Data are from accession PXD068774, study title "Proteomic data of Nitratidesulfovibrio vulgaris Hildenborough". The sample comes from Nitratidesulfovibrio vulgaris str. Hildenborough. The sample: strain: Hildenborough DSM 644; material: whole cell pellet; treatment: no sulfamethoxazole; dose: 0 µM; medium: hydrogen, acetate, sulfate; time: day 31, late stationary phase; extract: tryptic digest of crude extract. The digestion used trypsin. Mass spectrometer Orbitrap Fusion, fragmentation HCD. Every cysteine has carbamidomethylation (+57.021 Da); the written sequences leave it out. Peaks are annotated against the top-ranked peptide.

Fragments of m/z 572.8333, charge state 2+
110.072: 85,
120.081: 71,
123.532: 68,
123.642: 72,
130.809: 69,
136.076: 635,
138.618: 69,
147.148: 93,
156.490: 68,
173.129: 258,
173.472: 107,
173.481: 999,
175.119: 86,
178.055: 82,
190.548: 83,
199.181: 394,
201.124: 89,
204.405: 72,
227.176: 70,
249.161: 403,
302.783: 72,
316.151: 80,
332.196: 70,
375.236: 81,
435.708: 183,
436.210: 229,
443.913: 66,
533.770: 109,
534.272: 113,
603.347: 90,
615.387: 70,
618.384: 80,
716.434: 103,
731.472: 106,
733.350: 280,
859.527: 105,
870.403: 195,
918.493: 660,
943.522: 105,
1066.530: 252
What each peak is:
y1: 175.119
y3: 375.236
y5: 603.347
y6: 716.434
y8: 918.493
b2: 227.176
a2: 199.181
int(LSD): 316.151
Sequence: LLSDILDLSR
Probability correct: 50%
Next best: ILSDILDLSR (prob. 50%)
Observed mass: 1143.652 Da